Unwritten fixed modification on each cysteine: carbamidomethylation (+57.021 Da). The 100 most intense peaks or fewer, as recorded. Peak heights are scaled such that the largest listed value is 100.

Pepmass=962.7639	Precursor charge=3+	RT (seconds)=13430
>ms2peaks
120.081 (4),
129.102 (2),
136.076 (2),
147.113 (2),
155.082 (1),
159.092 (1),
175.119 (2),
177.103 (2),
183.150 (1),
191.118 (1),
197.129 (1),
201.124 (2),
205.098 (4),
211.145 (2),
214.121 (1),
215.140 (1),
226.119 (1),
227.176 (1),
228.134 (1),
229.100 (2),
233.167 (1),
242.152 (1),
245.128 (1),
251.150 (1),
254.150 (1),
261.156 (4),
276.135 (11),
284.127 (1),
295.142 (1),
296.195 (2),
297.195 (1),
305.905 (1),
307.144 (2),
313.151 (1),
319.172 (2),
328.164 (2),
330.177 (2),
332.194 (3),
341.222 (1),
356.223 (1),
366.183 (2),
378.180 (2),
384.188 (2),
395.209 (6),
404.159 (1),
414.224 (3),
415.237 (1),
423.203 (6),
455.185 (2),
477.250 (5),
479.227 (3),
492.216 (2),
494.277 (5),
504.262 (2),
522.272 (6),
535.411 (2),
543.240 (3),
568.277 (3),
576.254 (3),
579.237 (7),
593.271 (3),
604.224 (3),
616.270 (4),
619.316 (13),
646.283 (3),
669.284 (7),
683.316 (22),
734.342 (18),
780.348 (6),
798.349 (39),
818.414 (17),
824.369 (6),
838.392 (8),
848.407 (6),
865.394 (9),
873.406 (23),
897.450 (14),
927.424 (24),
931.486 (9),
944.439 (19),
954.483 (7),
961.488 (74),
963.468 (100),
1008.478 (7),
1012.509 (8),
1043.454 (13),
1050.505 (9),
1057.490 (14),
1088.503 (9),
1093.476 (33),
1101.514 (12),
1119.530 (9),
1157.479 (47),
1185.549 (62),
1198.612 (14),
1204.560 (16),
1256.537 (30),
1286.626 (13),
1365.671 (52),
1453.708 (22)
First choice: GFAFVSYDNVESAATAVNNMN[+0.9840]GFM[+15.9949]AGGK (prob. 0.90)
Formula: C125H184N32O43S2
Mass error: +2.2 ppm
Protein's organism: Toxoplasma gondii
Neutral mass: 2885.270 Da
Order not shown by the fragments: G1-F2, S6-A16, N18-M20, G22-F23
Explained peaks: y1 at 147.113, y3 at 261.156, y4 at 332.194, y5 at 479.227, y7 at 683.316, y8 at 798.349, y11 at 1157.479, y11++ at 579.237, y12 at 1256.537, b2 at 205.098, b3 at 276.135, b4 at 423.203, b5 at 522.272, y1-H2O at 129.102, y7-CH4SO at 619.316, y9-CH4SO at 865.394, y11-CH4SO at 1093.476, b5-H2O at 504.262, a2 at 177.103, a4 at 395.209, a5 at 494.277, internal VNN at 328.164, internal FAF at 366.183, immonium F at 120.081, immonium Y at 136.076

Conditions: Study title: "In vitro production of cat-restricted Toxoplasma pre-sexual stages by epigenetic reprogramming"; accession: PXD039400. The study's record names Homo sapiens and Toxoplasma gondii RH. Recorded for this sample: strain: RH AP2XII-1 mAID / AP2XI-2 mAID; material: infected human foreskin fibroblast cells; genotype: AP2XII-1 and AP2XI-2 conditional double knockdown (auxin-inducible degron); treatment: indole-3-acetic acid (AP2 depletion); time: 48 h; medium: DMEM with 10% fetal bovine serum. Protease for the digest: trypsin. Acquisition was done on Q Exactive HF.